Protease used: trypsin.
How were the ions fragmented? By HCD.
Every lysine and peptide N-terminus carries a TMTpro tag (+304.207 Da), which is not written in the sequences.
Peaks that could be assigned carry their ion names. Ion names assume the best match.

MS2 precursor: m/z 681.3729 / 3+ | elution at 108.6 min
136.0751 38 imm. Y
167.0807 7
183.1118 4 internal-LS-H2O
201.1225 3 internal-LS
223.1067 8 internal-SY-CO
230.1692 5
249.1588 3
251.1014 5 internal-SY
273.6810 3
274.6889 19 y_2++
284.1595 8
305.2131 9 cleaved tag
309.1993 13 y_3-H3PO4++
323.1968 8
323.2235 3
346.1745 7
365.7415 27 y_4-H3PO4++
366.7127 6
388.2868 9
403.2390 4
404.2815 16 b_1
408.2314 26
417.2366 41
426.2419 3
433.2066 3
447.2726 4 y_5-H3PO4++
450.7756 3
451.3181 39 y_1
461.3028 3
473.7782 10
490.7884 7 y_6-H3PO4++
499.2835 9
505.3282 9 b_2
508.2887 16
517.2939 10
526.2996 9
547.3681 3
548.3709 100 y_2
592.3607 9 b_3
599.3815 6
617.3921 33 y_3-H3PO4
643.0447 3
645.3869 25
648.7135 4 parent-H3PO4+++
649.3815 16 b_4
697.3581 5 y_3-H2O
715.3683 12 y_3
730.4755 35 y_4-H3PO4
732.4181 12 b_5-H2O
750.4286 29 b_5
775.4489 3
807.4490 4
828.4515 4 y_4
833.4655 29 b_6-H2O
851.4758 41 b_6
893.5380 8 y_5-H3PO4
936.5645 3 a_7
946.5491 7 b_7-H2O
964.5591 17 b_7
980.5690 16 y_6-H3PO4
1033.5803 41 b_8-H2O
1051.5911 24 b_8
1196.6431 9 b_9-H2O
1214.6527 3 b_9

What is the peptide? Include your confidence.
1. VTSGTTLSYLS[+79.9663]PK, 99%

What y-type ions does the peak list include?
y1, y2, y3 and y4.

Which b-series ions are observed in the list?
b1, b2, b3, b4, b5, b6, b7, b8 and b9.